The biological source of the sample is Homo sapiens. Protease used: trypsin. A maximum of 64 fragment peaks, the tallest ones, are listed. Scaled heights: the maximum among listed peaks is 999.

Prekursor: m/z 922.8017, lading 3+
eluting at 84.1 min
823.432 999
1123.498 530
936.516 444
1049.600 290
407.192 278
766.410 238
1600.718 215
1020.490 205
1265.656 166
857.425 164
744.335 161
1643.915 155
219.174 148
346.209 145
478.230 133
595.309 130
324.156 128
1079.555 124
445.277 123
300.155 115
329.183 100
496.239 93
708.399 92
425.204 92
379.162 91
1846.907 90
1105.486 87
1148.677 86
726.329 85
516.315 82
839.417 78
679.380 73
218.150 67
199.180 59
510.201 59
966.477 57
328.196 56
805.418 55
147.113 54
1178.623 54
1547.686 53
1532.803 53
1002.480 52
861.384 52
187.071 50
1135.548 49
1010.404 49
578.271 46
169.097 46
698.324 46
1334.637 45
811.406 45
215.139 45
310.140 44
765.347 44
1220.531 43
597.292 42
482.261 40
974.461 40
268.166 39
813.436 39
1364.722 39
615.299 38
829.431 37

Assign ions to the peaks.
mz,ion
147.113,y(1) +K
218.150,y(2) +A
346.209,y(3) +Q
445.277,y(4) +V
516.315,y(5) +A
679.380,y(6) +Y
766.410,y(7) +S
823.432,y(8) +G
936.516,y(9) +L
1049.600,y(10) +L
1148.677,y(11) +V
1643.915,y(16)
187.071,b(2) +EG
300.155,b(3) +I
615.299,b(6) +LSD
744.335,b(7) +E
857.425,b(8) +I
1020.490,b(9) +Y
1123.498,b(10) +C
1547.686,b(14)
328.196,y(3)-H2O
329.183,y(3)-NH3
805.418,y(8)-H2O
482.261,b(5)-H2O
597.292,b(6)-H2O
726.329,b(7)-H2O
839.417,b(8)-H2O
1002.480,b(9)-H2O
1105.486,b(10)-H2O
1600.718,b(15)-H2O
829.431,a(8)
324.156,int(PPE)
379.162,int(GSYA)
425.204,int(PPET)
496.239,int(PPETA)
595.309,int(PPETAV)

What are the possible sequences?
EGILSDEIYCPPETAVLLGSYAVQAK
Reliability: high, 99%
Close rivals: none